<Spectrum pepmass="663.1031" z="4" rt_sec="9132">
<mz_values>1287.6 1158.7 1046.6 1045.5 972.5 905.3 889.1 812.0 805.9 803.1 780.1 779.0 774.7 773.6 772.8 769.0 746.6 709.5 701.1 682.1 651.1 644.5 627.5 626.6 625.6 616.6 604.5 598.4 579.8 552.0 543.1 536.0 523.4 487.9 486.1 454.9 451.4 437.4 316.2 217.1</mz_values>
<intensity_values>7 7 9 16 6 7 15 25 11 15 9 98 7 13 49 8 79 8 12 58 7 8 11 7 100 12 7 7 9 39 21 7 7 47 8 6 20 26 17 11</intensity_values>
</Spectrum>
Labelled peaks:
y1: 451.4
y5++: 437.4
y6++: 487.9
y7++: 552.0
y8++: 625.6
y9++: 682.1
y10++: 746.6
y11++: 803.1
y11+++: 536.0
y13++: 905.3
y14+++: 627.5
y18+++: 779.0
y19+++: 812.0
b2: 217.1
b3: 316.2
b10: 1045.5
b10++: 523.4
b11++: 579.8
b12: 1287.6
b12++: 644.5
b13++: 701.1
b16++: 889.1
b10 isotope: 1046.6
Top candidate: SEVPEDLAGFIELFQTPSHTK(tmtpro)
Match confidence: near certain
Calculated monoisotopic mass: 2648.3658 Da; Mass error: +6.6 ppm; Matched intensity: 77%; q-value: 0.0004; Source protein: Proliferation marker protein Ki-67 (MKI67, P46013); Position in protein: 1704-1724; Observed mass: 2648.383 Da

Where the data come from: organism=Homo sapiens. Conditions of this sample: strain: Ramos; material: cells. Peptides were generated by digestion with trypsin. Fragmentation method: CID. Fragments were measured at unit resolution, so match them within 0.5 m/z.